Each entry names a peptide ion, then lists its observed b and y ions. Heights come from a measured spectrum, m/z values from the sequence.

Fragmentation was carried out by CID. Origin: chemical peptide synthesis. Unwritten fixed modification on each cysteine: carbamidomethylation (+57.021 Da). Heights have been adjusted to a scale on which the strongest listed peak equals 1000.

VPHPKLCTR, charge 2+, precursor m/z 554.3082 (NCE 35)
Mz=334.187, rel_int=50, ann=b3
Mz=387.718, rel_int=130, ann=y6^2
Mz=456.248, rel_int=1000, ann=y7^2
Mz=467.252, rel_int=60, ann=b8^2
Mz=504.774, rel_int=100, ann=y8^2
Mz=549.281, rel_int=20, ann=y4
Mz=677.376, rel_int=70, ann=y5
Mz=774.429, rel_int=220, ann=y6
Mz=832.450, rel_int=20, ann=b7
Mz=911.488, rel_int=40, ann=y7
Mz=933.497, rel_int=30, ann=b8

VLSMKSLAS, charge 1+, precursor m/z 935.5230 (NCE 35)
Mz=300.192, rel_int=10, ann=b3
Mz=431.232, rel_int=20, ann=b4
Mz=505.298, rel_int=30, ann=y5
Mz=559.327, rel_int=70, ann=b5
Mz=636.339, rel_int=30, ann=y6
Mz=646.359, rel_int=110, ann=b6
Mz=723.371, rel_int=60, ann=y7
Mz=759.443, rel_int=360, ann=b7
Mz=830.480, rel_int=1000, ann=b8

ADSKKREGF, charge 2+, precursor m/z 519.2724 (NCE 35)
Mz=166.086, rel_int=20, ann=y1
Mz=343.701, rel_int=20, ann=b6^2
Mz=382.724, rel_int=30, ann=y6^2
Mz=408.222, rel_int=30, ann=b7^2
Mz=426.240, rel_int=1000, ann=y7^2
Mz=436.733, rel_int=80, ann=b8^2
Mz=483.754, rel_int=70, ann=y8^2
Mz=508.251, rel_int=60, ann=y4
Mz=636.346, rel_int=170, ann=y5
Mz=686.394, rel_int=10, ann=b6
Mz=764.441, rel_int=20, ann=y6

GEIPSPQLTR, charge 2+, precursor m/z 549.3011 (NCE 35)
Mz=187.071, rel_int=40, ann=b2
Mz=276.167, rel_int=10, ann=y2
Mz=300.155, rel_int=230, ann=b3
Mz=307.685, rel_int=10, ann=y5^2
Mz=397.208, rel_int=10, ann=b4
Mz=399.727, rel_int=620, ann=y7^2
Mz=456.269, rel_int=240, ann=y8^2
Mz=484.240, rel_int=20, ann=b5
Mz=520.790, rel_int=20, ann=y9^2
Mz=614.362, rel_int=40, ann=y5
Mz=701.394, rel_int=20, ann=y6
Mz=798.447, rel_int=1000, ann=y7
Mz=822.436, rel_int=20, ann=b8
Mz=911.531, rel_int=20, ann=y8

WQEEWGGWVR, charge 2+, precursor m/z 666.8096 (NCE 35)
Mz=274.187, rel_int=90, ann=y2
Mz=315.145, rel_int=240, ann=b2
Mz=444.188, rel_int=100, ann=b3
Mz=445.219, rel_int=40, ann=y7^2
Mz=460.267, rel_int=50, ann=y3
Mz=517.288, rel_int=100, ann=y4
Mz=573.230, rel_int=150, ann=b4
Mz=574.310, rel_int=520, ann=y5
Mz=759.310, rel_int=100, ann=b5
Mz=760.389, rel_int=350, ann=y6
Mz=816.331, rel_int=40, ann=b6
Mz=873.353, rel_int=30, ann=b7
Mz=889.432, rel_int=250, ann=y7
Mz=1018.474, rel_int=1000, ann=y8
Mz=1059.432, rel_int=60, ann=b8
Mz=1146.533, rel_int=30, ann=y9
Mz=1158.500, rel_int=60, ann=b9

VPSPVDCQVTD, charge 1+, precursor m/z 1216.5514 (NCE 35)
Mz=381.213, rel_int=50, ann=b4
Mz=462.219, rel_int=10, ann=y4
Mz=480.282, rel_int=90, ann=b5
Mz=595.309, rel_int=330, ann=b6
Mz=622.250, rel_int=50, ann=y5
Mz=737.277, rel_int=50, ann=y6
Mz=755.339, rel_int=60, ann=b7
Mz=883.398, rel_int=600, ann=b8
Mz=933.398, rel_int=680, ann=y8
Mz=982.466, rel_int=1000, ann=b9
Mz=1020.430, rel_int=280, ann=y9
Mz=1083.514, rel_int=270, ann=b10
Mz=1117.483, rel_int=270, ann=y10

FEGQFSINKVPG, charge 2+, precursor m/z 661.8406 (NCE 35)
Mz=514.298, rel_int=10, ann=y5
Mz=526.264, rel_int=30, ann=b9^2
Mz=575.798, rel_int=160, ann=b10^2
Mz=609.267, rel_int=10, ann=b5
Mz=624.325, rel_int=30, ann=b11^2
Mz=861.483, rel_int=20, ann=y8
Mz=1051.521, rel_int=30, ann=b9
Mz=1150.589, rel_int=1000, ann=b10

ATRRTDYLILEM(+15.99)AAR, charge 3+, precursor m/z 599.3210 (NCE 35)
Mz=243.151, rel_int=20, ann=b4^2
Mz=293.675, rel_int=30, ann=b5^2
Mz=329.193, rel_int=40, ann=b3
Mz=351.188, rel_int=1000, ann=b6^2
Mz=410.223, rel_int=10, ann=y7^2
Mz=432.720, rel_int=50, ann=b7^2
Mz=464.229, rel_int=40, ann=y4
Mz=466.765, rel_int=20, ann=y8^2
Mz=485.294, rel_int=80, ann=b4
Mz=489.262, rel_int=60, ann=b8^2
Mz=545.804, rel_int=140, ann=b9^2
Mz=602.346, rel_int=60, ann=b10^2
Mz=666.867, rel_int=100, ann=b11^2
Mz=701.369, rel_int=20, ann=b6
Mz=706.355, rel_int=70, ann=y6
Mz=740.385, rel_int=20, ann=b12^2
Mz=775.903, rel_int=60, ann=b13^2
Mz=811.422, rel_int=90, ann=b14^2
Mz=812.435, rel_int=20, ann=y13^2
Mz=819.439, rel_int=40, ann=y7
Mz=932.523, rel_int=20, ann=y8
Mz=1095.587, rel_int=180, ann=y9

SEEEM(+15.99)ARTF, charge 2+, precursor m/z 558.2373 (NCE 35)
Mz=166.086, rel_int=96, ann=y1
Mz=217.082, rel_int=493, ann=b2
Mz=267.134, rel_int=658, ann=y2
Mz=321.157, rel_int=27, ann=y5^2
Mz=346.124, rel_int=205, ann=b3
Mz=423.235, rel_int=616, ann=y3
Mz=425.174, rel_int=110, ann=b7^2
Mz=450.200, rel_int=356, ann=y7^2
Mz=475.167, rel_int=178, ann=b4
Mz=475.698, rel_int=685, ann=b8^2
Mz=494.272, rel_int=562, ann=y4
Mz=514.721, rel_int=55, ann=y8^2
Mz=622.202, rel_int=205, ann=b5
Mz=641.308, rel_int=397, ann=y5
Mz=693.240, rel_int=178, ann=b6
Mz=770.350, rel_int=534, ann=y6
Mz=849.341, rel_int=1000, ann=b7
Mz=899.393, rel_int=904, ann=y7
Mz=950.388, rel_int=301, ann=b8

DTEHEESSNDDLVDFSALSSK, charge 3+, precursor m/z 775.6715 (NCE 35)
Mz=234.145, rel_int=30, ann=y2
Mz=321.177, rel_int=200, ann=y3
Mz=346.124, rel_int=10, ann=b3
Mz=370.203, rel_int=30, ann=y7^2
Mz=371.138, rel_int=20, ann=b6^2
Mz=434.261, rel_int=100, ann=y4
Mz=458.170, rel_int=20, ann=b8^2
Mz=477.251, rel_int=50, ann=y9^2
Mz=483.183, rel_int=20, ann=b4
Mz=505.298, rel_int=130, ann=y5
Mz=515.191, rel_int=40, ann=b9^2
Mz=533.793, rel_int=20, ann=y10^2
Mz=572.705, rel_int=40, ann=b10^2
Mz=591.306, rel_int=20, ann=y11^2
Mz=592.330, rel_int=220, ann=y6
Mz=612.226, rel_int=80, ann=b5
Mz=630.218, rel_int=150, ann=b11^2
Mz=648.820, rel_int=30, ann=y12^2
Mz=686.760, rel_int=490, ann=b12^2
Mz=705.841, rel_int=30, ann=y13^2
Mz=736.295, rel_int=700, ann=b13^2
Mz=739.398, rel_int=230, ann=y7
Mz=741.269, rel_int=120, ann=b6
Mz=749.357, rel_int=30, ann=y14^2
Mz=792.873, rel_int=20, ann=y15^2
Mz=793.808, rel_int=130, ann=b14^2
Mz=828.301, rel_int=100, ann=b7
Mz=854.425, rel_int=1000, ann=y8
Mz=857.394, rel_int=50, ann=y16^2
Mz=867.342, rel_int=190, ann=b15^2
Mz=910.858, rel_int=120, ann=b16^2
Mz=915.333, rel_int=30, ann=b8
Mz=921.916, rel_int=20, ann=y17^2
Mz=946.377, rel_int=130, ann=b17^2
Mz=953.494, rel_int=540, ann=y9
Mz=1002.919, rel_int=500, ann=b18^2
Mz=1029.376, rel_int=70, ann=b9
Mz=1046.435, rel_int=210, ann=b19^2
Mz=1054.966, rel_int=20, ann=y19^2
Mz=1066.578, rel_int=60, ann=y10
Mz=1089.951, rel_int=90, ann=b20^2
Mz=1144.402, rel_int=80, ann=b10
Mz=1181.605, rel_int=40, ann=y11
Mz=1259.429, rel_int=70, ann=b11
Mz=1372.514, rel_int=90, ann=b12

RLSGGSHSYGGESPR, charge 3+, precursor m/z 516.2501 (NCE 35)
Mz=272.172, rel_int=26, ann=y2
Mz=348.183, rel_int=564, ann=b7^2
Mz=357.224, rel_int=51, ann=b3
Mz=359.204, rel_int=256, ann=y3
Mz=383.180, rel_int=564, ann=y7^2
Mz=391.699, rel_int=718, ann=b8^2
Mz=471.267, rel_int=77, ann=b5
Mz=473.230, rel_int=179, ann=b9^2
Mz=488.246, rel_int=77, ann=y4
Mz=495.225, rel_int=51, ann=y9^2
Mz=501.741, rel_int=179, ann=b10^2
Mz=530.252, rel_int=103, ann=b11^2
Mz=545.268, rel_int=205, ann=y5
Mz=558.299, rel_int=410, ann=b6
Mz=594.773, rel_int=256, ann=b12^2
Mz=595.763, rel_int=51, ann=y12^2
Mz=602.289, rel_int=1000, ann=y6
Mz=638.289, rel_int=77, ann=b13^2
Mz=639.279, rel_int=51, ann=y13^2
Mz=686.816, rel_int=77, ann=b14^2
Mz=695.358, rel_int=205, ann=b7
Mz=765.353, rel_int=615, ann=y7
Mz=852.385, rel_int=513, ann=y8

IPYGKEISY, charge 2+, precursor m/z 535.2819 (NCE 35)
Mz=182.081, rel_int=30, ann=y1
Mz=211.144, rel_int=30, ann=b2
Mz=269.113, rel_int=50, ann=y2
Mz=374.207, rel_int=20, ann=b3
Mz=430.213, rel_int=90, ann=y7^2
Mz=431.229, rel_int=10, ann=b4
Mz=444.745, rel_int=30, ann=b8^2
Mz=478.740, rel_int=1000, ann=y8^2
Mz=688.366, rel_int=10, ann=b6
Mz=696.356, rel_int=60, ann=y6
Mz=801.451, rel_int=60, ann=b7
Mz=859.420, rel_int=160, ann=y7
Mz=888.483, rel_int=40, ann=b8
Mz=956.472, rel_int=60, ann=y8